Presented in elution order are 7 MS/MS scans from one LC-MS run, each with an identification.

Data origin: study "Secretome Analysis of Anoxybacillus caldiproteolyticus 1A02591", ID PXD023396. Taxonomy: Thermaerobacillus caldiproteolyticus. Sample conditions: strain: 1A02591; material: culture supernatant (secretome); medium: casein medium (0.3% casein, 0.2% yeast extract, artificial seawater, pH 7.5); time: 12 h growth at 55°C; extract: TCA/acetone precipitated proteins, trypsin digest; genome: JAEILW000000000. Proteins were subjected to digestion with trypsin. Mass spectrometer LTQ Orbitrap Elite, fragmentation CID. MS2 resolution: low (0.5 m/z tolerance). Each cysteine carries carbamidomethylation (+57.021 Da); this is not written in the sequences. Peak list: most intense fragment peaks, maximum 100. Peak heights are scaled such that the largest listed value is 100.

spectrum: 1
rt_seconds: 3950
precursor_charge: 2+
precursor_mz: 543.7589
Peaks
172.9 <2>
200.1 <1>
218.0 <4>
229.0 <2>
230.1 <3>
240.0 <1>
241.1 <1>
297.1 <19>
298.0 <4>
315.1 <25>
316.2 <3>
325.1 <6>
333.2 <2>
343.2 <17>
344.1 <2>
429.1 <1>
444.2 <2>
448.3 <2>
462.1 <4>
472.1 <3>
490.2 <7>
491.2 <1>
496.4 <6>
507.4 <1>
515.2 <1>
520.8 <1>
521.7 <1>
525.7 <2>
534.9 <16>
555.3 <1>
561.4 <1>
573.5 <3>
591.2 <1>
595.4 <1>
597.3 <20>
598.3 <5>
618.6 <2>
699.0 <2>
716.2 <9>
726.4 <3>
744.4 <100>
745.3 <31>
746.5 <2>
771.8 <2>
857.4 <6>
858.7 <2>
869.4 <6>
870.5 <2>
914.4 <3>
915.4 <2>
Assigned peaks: 744.4 is y6; 745.3 is y6 iso1; 315.1 is a4 or y3-H2O; 597.3 is y5; 343.2 is b4; 534.9 is p-H2O++; 490.2 is b5; 857.4 is y7; 325.1 is b4-H2O; 869.4 is b8; 496.4 is y4; 598.3 is y5 iso1; 462.1 is a5; 218.0 is y2; 230.1 is b3; 914.4 is y8; 472.1 is b5-H2O; 870.5 is b8 iso1; 915.4 is y8 iso1; 491.2 is b5 iso1
Ranked matches: {"GN(deam)GIFTYDAK": "firm"}
Intensity explained: 78% | Protein: Neutral metalloproteinase (HNR31_000623, A0A7V9Z4I5)

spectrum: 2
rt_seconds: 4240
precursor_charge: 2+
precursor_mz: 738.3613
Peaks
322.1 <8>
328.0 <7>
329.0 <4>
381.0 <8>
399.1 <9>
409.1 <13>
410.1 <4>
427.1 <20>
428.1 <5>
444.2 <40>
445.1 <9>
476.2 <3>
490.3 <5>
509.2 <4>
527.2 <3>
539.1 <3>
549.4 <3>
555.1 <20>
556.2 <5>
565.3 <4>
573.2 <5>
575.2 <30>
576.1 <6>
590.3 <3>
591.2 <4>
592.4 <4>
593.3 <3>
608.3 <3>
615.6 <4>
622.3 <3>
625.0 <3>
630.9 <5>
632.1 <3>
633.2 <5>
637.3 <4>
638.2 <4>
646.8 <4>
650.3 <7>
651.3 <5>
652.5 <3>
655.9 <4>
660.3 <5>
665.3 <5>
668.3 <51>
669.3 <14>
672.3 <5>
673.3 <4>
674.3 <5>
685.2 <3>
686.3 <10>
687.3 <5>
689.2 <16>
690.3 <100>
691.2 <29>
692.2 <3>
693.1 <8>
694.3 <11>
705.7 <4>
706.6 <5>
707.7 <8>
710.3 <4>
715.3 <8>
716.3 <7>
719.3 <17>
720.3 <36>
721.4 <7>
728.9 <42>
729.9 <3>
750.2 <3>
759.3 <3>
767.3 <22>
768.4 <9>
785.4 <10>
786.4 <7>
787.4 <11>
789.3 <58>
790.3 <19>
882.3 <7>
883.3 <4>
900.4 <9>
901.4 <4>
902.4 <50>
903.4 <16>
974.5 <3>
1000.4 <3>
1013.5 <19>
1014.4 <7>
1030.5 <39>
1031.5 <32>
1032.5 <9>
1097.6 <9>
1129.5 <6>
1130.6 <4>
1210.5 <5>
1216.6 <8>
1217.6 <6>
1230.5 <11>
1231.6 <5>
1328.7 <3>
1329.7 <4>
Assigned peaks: 690.3 is y6; 789.3 is y7; 668.3 is b6-H2O; 902.4 is y8; 728.9 is p-H2O++; 444.2 is y4; 1030.5 is y9; 575.2 is y5; 691.2 is y6 iso1; 767.3 is b7-H2O; 427.1 is b4-H2O; 555.1 is b5-H2O; 1013.5 is y9-NH3 or b9-H2O; 790.3 is y7 iso1; 903.4 is y8 iso1; 686.3 is b6; 785.4 is b7; 900.4 is b8; 445.1 is b4; 1216.6 is y11; 328.0 is b3-H2O; 882.3 is b8-H2O; 576.1 is y5 iso1; 1217.6 is y11 iso1; 1129.5 is y10; 573.2 is b5; 428.1 is b4-H2O iso1; 672.3 is y6-H2O; 687.3 is b6 iso1; 1130.6 is y10 iso1; 901.4 is b8 iso1
Ranked matches: {"EESVQLVDMPEAK at M+1": "firm"}
Intensity explained: 60% | Protein: Isoleucine--tRNA ligase (ileS, A0A7V9Z528)

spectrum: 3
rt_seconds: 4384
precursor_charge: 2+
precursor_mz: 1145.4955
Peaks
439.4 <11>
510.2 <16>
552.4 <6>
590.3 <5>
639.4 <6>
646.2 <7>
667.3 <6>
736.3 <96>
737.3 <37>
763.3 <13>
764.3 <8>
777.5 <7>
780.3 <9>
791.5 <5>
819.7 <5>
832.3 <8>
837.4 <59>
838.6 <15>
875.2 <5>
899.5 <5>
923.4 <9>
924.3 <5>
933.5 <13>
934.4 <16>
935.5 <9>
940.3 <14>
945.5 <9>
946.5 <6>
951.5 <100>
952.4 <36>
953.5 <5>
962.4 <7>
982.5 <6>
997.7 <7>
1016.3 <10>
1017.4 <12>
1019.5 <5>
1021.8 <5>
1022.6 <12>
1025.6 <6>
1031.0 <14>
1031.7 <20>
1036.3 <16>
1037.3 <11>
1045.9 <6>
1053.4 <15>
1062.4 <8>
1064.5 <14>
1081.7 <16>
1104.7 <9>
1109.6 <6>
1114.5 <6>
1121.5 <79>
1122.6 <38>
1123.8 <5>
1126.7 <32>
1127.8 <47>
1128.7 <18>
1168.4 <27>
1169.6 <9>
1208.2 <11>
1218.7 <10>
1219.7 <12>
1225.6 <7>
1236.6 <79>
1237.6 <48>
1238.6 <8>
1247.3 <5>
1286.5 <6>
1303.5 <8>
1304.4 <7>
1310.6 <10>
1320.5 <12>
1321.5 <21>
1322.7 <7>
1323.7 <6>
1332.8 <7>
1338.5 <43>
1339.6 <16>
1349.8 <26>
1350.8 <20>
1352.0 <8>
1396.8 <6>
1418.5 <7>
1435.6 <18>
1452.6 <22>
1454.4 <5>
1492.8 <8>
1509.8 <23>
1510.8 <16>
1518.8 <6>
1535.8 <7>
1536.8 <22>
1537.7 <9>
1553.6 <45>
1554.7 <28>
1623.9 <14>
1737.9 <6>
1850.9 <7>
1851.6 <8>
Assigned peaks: 951.5 is y8; 736.3 is y6; 1121.5 is y10; 1236.6 is y11; 837.4 is y7; 1237.6 is y11 iso1; 1553.6 is b13; 1338.5 is b11; 1122.6 is y10 iso1; 737.3 is y6 iso1; 952.4 is y8 iso1; 1554.7 is b13 iso1; 1168.4 is b9; 1349.8 is y12; 1509.8 is y13; 1452.6 is b12; 1321.5 is b11-NH3; 1350.8 is y12 iso1; 1435.6 is b12-NH3; 510.2 is y4; 1510.8 is y13 iso1; 1339.6 is b11 iso1; 934.4 is y8-NH3; 1036.3 is b8-NH3; 1053.4 is b8; 1064.5 is y9; 1031.0 is y17++; 940.3 is b7; 763.3 is b6-NH3; 1320.5 is b11-H2O; 439.4 is y3; 1037.3 is b8-NH3 iso1; 935.5 is y8-NH3 iso1; 780.3 is b6; 923.4 is b7-NH3; 764.3 is b6-NH3 iso1; 1850.9 is b16; 639.4 is y5; 924.3 is b7-NH3 iso1
Ranked matches: {"LDYCNNCIDGINTPEAYEK at M+1": "firm"}
Intensity explained: 65% | Protein: Glucose-6-phosphate 1-dehydrogenase (zwf, A0A7V9Z3F2)

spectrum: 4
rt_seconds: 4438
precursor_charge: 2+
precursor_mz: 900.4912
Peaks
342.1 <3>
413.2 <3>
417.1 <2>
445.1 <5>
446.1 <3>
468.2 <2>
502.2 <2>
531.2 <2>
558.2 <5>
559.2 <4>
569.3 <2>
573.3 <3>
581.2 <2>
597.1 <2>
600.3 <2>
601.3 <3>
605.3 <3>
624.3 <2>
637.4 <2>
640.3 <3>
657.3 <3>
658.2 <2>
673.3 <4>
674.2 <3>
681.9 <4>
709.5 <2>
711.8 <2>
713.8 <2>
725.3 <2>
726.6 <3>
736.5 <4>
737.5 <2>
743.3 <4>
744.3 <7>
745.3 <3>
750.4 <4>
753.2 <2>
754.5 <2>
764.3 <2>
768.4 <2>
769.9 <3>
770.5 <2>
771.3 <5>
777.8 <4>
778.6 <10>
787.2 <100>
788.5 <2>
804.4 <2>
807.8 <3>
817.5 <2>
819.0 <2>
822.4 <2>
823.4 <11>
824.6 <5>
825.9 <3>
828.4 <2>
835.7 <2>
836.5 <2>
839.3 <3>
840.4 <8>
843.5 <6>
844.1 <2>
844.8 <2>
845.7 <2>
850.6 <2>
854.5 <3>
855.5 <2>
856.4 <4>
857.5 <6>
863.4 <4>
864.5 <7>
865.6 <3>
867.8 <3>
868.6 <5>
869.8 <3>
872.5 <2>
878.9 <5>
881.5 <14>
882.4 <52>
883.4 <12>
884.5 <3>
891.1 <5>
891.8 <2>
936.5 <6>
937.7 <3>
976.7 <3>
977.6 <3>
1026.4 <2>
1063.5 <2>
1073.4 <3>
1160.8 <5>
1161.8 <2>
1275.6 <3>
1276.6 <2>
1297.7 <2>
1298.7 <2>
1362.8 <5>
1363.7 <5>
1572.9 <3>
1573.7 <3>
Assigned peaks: 787.2 is y14++; 823.4 is y7; 936.5 is y8; 1363.7 is y12 iso1; 1362.8 is y12; 1160.8 is y10; 736.5 is y6; 863.4 is b8; 1572.9 is y14; 726.6 is b7; 937.7 is y8 iso1; 1275.6 is y11; 976.7 is b9; 573.3 is y5; 1573.7 is y14 iso1; 1276.6 is y11 iso1; 1161.8 is y10 iso1; 1297.7 is b12; 737.5 is y6 iso1; 1298.7 is b12 iso1
Ranked matches: {"ILPISDSHLSYANQIK at M+1": "firm"}
Intensity explained: 35% | Protein: Threonine--tRNA ligase (HNR31_001850, A0A7V9Z6P7)

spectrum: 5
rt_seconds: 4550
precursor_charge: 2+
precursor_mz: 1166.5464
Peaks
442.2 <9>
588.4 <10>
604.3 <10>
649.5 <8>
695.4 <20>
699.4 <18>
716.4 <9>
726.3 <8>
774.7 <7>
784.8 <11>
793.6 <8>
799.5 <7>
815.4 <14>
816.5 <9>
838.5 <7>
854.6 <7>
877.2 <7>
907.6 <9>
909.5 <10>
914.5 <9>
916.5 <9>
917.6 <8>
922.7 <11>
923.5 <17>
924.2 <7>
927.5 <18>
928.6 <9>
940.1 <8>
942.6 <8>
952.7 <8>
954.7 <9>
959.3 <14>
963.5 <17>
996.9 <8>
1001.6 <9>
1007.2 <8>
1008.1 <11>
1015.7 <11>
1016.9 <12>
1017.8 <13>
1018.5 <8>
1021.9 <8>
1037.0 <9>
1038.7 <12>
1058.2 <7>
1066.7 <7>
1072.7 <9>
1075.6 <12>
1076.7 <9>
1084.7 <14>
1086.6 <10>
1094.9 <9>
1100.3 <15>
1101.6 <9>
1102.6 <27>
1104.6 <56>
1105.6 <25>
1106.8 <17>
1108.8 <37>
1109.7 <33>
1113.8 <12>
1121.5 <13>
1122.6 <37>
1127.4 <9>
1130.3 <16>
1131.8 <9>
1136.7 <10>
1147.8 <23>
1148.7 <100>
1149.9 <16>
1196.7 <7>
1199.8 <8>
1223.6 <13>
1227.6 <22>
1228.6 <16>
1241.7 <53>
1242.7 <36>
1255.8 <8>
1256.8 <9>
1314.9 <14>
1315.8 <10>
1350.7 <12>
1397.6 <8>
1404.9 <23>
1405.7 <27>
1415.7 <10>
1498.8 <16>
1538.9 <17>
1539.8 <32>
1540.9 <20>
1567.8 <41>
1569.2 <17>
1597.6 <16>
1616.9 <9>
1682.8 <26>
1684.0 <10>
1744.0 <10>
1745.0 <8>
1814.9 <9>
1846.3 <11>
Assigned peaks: 1104.6 is y11; 1241.7 is y12; 1567.8 is y14; 1108.8 is y20++; 1242.7 is y12 iso1; 1682.8 is y15; 1105.6 is y11 iso1; 1404.9 is y13; 1227.6 is b10; 699.4 is y7-NH3; 927.5 is b8; 923.5 is y16++; 1228.6 is b10 iso1; 815.4 is y8; 1015.7 is y18++; 1415.7 is b12; 588.4 is y6; 909.5 is b8-H2O; 1086.6 is y11-H2O; 1684.0 is y15 iso1; 816.5 is y8 iso1; 928.6 is b8 iso1; 916.5 is y9; 716.4 is y7; 1814.9 is b16; 649.5 is b6; 1397.6 is b12-H2O; 799.5 is b14-H2O++
Ranked matches: {"DGELAYDYYHSTTVQAAEVAK at M+1": "firm"}
Intensity explained: 35% | Protein: Ribonuclease Z (rnz, A0A7W0BWF6)

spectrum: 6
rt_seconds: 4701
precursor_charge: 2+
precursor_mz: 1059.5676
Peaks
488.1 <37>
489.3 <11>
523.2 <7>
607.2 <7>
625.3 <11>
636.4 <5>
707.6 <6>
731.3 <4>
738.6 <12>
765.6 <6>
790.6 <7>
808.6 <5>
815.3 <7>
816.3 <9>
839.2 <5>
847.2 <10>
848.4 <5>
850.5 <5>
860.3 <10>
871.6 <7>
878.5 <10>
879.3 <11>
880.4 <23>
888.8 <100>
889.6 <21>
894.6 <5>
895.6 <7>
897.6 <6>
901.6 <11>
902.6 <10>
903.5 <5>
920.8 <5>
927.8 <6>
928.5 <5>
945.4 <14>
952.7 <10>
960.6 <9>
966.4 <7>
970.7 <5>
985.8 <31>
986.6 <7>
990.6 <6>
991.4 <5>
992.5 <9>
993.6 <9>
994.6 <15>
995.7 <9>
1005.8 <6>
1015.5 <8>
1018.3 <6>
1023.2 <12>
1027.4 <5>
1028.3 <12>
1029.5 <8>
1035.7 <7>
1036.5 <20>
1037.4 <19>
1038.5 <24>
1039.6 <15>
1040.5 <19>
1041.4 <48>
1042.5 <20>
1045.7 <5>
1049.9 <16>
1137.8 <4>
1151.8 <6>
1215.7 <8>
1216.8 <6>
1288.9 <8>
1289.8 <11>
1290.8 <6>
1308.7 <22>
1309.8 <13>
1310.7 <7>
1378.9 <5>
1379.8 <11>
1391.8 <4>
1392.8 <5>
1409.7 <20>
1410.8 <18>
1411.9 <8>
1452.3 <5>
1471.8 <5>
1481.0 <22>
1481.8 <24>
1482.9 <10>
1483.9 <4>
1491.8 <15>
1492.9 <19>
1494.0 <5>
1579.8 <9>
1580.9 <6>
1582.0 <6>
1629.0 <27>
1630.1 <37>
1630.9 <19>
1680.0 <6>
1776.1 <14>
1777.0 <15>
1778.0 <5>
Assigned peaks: 888.8 is y16++; 488.1 is y4; 985.8 is b18++; 1629.0 is b15; 1038.5 is y8; 1308.7 is y11; 1409.7 is y12; 1410.8 is y12 iso1; 1049.9 is p-H2O++; 1491.8 is b14; 1039.6 is y8 iso1; 1309.8 is y11 iso1; 901.6 is y7; 489.3 is y4 iso1; 625.3 is y5; 1579.8 is y14; 1215.7 is b12; 607.2 is y5-H2O; 707.6 is b7; 1216.8 is b12 iso1; 1580.9 is y14 iso1; 636.4 is b6; 1378.9 is b13; 808.6 is b8
Ranked matches: {"LNIPVVATGNVHYLHPEDK at M+2": "firm"}
Intensity explained: 36% | Protein: DNA polymerase III PolC-type (polC, A0A7W0BXV0)

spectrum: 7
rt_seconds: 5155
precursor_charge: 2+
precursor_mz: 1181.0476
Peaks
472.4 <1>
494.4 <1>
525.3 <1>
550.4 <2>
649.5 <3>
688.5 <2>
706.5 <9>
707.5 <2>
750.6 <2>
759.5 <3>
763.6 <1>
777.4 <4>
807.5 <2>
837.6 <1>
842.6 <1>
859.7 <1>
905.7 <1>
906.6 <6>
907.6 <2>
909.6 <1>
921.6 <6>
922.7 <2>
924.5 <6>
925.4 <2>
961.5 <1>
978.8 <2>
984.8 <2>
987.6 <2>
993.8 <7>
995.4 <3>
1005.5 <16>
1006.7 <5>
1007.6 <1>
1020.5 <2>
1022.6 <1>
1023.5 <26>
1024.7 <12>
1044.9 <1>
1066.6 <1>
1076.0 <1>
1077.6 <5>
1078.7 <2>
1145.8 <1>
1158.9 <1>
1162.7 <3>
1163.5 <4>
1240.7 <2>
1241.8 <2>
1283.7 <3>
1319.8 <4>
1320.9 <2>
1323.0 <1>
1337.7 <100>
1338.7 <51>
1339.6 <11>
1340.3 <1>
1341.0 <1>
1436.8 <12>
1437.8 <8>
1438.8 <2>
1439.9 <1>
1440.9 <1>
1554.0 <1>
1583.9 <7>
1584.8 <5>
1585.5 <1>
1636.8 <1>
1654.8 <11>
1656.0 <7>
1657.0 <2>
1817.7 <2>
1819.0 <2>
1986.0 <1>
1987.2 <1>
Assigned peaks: 1337.7 is y12; 1338.7 is y12 iso1; 1023.5 is b10; 1005.5 is b10-H2O; 1024.7 is b10 iso1; 1436.8 is y13; 1654.8 is y15 or b16; 706.5 is y6 or b7; 1437.8 is y13 iso1; 1583.9 is y14; 993.8 is y18++; 906.6 is b9-H2O; 921.6 is y8; 924.5 is b9; 1006.7 is b10-H2O iso1; 1077.6 is y10; 1584.8 is y14 iso1; 777.4 is b8; 1319.8 is y12-H2O; 759.5 is b8-H2O; 995.4 is a10; 1283.7 is b12; 925.4 is b9 iso1; 922.7 is y8 iso1; 1240.7 is y11; 907.6 is b9-H2O iso1; 1020.5 is y9; 1320.9 is y12-H2O iso1; 807.5 is y7; 1078.7 is y10 iso1; 1241.8 is y11 iso1; 494.4 is y4
Ranked matches: {"SGETPAYAFVPYGVNTPDGDFR at M+1": "firm"}
Intensity explained: 80% | Protein: Oligopeptide transport system substrate-binding protein (HNR31_002944, A0A7V9Z8X6)